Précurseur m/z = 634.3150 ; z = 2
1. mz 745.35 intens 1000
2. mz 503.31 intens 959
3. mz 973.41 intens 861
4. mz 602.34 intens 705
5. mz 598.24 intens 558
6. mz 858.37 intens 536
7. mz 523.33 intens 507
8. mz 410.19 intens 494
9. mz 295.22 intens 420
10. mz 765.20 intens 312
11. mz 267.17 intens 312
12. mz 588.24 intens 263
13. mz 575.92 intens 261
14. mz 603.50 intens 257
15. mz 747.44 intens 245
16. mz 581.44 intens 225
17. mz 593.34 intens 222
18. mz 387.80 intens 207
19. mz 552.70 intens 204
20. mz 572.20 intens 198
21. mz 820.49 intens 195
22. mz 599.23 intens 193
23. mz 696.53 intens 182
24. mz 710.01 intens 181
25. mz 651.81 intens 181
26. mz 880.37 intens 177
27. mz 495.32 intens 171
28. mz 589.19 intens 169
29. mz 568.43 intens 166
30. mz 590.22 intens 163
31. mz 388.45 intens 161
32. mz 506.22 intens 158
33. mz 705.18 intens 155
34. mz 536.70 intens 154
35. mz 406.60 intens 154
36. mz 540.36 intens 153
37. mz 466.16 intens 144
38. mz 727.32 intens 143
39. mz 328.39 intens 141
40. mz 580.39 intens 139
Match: M[+15.9949]FDLEIDLQK
Chance of being right: 99%
Mods: oxidation on M1 | Formula: C56H90N12O19S | Mass error: -0.9 ppm | Bond coverage: 5 of 9 | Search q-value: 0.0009 | Source protein: Uncharacterized protein JIP4 (JIP4, Q03361) | Taxon: Saccharomyces cerevisiae | Neutral mass: 1266.615 Da | Order not shown by the fragments: M1-F2, E5-I6, L8-K10
Identified fragments:
503.31,y4
745.35,y6 +EI
858.37,y7 +L
973.41,y8 +D
295.22,b2 +M[+15.9949]F
410.19,b3 +D
523.33,b4 +L
765.20,b6 +EI
880.37,b7 +D
727.32,y6-H2O
267.17,a2

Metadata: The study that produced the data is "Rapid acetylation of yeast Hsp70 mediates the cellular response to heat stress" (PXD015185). Sample: Saccharomyces cerevisiae. Proteins were digested with trypsin. Fragment m/z values are accurate only to about 0.5.